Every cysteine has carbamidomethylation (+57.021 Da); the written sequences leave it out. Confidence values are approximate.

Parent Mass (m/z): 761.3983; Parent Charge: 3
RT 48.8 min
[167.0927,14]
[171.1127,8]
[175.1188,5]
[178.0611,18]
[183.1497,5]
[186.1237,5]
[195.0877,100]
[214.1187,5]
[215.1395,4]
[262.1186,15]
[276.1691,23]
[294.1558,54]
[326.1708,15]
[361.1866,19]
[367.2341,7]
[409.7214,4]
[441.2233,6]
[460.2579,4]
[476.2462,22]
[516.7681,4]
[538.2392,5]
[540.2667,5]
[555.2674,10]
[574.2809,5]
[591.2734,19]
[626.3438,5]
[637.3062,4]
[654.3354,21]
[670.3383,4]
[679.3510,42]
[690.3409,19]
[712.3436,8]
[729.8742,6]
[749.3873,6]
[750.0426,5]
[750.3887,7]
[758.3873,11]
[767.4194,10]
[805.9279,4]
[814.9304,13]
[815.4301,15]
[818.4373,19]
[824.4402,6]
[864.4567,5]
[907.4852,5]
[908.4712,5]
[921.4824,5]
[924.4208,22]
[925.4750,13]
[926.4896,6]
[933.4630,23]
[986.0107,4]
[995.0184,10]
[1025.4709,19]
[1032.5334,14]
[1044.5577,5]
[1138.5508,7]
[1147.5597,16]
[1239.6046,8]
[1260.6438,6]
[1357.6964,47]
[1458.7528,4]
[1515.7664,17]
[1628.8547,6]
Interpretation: GHVFNVLGTPLDVDKVDAETR, very strong
Modified residues: none | Molecular formula: C100H160N28O33 | Monoisotopic mass: 2281.1703 Da | Precursor mass error: +1.2 ppm | Share of listed intensity explained: 83% | Bonds covered: 18 of 20 | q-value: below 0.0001 | Organism: Frankia alni | Precursor neutral mass: 2281.173 Da | Residues the ladder does not order: G1-H2, A18-E19
Fragment ions:
ion	m/z
a2	167.09
y1	175.12
int. NV-CO	186.12
b2	195.09
int. NV	214.12
int. FN	262.12
y2	276.17
b3	294.16
int. PLD	326.17
int. VFN	361.19
y7^2	409.72
b4	441.22
int. VFNV	460.26
y4	476.25
y9^2	516.77
b5-NH3	538.24
int. PLDVD	540.27
b5	555.27
y10^2	574.28
y5	591.27
a6	626.34
b6-NH3	637.31
b6	654.34
y12^2	679.35
y6	690.34
y13^2	729.87
y14-H2O^2	749.39
b7-NH3	750.39
y14^2	758.39
b7	767.42
y15-H2O^2	805.93
y15^2	814.93
y15^2 iso1	815.43
y7	818.44
b8	824.44
y16^2	864.46
b9-H2O	907.49
y17^2	921.48
y8	933.46
y18-H2O^2	986.01
y18^2	995.02
y9	1032.53
y19^2	1044.56
y10	1147.56
y11	1260.64
y12	1357.70
y13	1458.75
y14	1515.77
y15	1628.85
Probably co-isolated: AVLTITPDYGYGPR (2+), giving b2 171.11, y6 712.34, y8 924.42, y9 1025.47, y10 1138.55, y11 1239.60

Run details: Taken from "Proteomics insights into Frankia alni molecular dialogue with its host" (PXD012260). The sample comes from Frankia alni ACN14a. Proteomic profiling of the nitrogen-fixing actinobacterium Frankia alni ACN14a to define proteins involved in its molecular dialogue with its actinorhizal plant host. Recorded for this sample: strain: ACN14a. The enzyme used for digestion was trypsin. Data acquired on Q Exactive.